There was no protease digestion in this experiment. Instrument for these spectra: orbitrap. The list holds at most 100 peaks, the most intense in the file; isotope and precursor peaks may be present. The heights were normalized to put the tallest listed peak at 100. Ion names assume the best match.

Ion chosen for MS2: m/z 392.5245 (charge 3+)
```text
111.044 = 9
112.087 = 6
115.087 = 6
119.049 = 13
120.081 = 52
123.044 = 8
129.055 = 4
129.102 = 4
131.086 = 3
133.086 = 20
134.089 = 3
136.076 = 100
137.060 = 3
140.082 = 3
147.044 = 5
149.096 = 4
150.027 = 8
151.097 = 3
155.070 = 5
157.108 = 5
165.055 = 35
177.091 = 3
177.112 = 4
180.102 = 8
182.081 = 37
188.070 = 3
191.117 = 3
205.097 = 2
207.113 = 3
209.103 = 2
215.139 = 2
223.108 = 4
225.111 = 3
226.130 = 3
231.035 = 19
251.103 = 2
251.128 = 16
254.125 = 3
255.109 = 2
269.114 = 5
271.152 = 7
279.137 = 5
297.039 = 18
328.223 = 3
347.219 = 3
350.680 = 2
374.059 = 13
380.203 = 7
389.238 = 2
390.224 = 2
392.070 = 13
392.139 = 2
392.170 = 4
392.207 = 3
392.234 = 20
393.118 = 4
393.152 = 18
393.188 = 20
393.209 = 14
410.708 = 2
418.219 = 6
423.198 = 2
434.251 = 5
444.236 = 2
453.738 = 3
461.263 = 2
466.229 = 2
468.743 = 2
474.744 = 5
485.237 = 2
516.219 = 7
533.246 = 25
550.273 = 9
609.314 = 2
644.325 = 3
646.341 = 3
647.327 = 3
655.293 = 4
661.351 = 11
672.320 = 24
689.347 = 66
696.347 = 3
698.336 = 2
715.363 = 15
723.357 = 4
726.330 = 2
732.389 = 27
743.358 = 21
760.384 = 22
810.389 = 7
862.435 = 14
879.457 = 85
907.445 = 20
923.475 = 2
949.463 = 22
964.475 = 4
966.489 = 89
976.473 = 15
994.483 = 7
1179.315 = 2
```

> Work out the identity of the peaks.
182.081 -> y1 +Y; 269.114 -> y2 +S; 271.152 -> b2 +RN; 418.219 -> b3 +F; 533.246 -> b4 +D; 689.347 -> b5 +R; 760.384 -> b6 +A; 907.445 -> b7 +F; 994.483 -> b8 +S; 251.103 -> y2-H2O; 254.125 -> b2-NH3; 516.219 -> b4-NH3; 672.320 -> b5-NH3; 743.358 -> b6-NH3; 976.473 -> b8-H2O; 390.224 -> a3; 661.351 -> a5; 732.389 -> a6; 879.457 -> a7; 966.489 -> a8; 112.087 -> R-NH3 immonium; 120.081 -> F immonium; 136.076 -> Y immonium

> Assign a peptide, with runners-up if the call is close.
RNFDRAFSY, high

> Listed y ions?
y1 and y2.

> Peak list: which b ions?
b2, b3, b4, b5, b6, b7 and b8.

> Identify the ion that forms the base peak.
The ion at m/z 136.076 is Y immonium, corresponding to the immonium ion of tyrosine.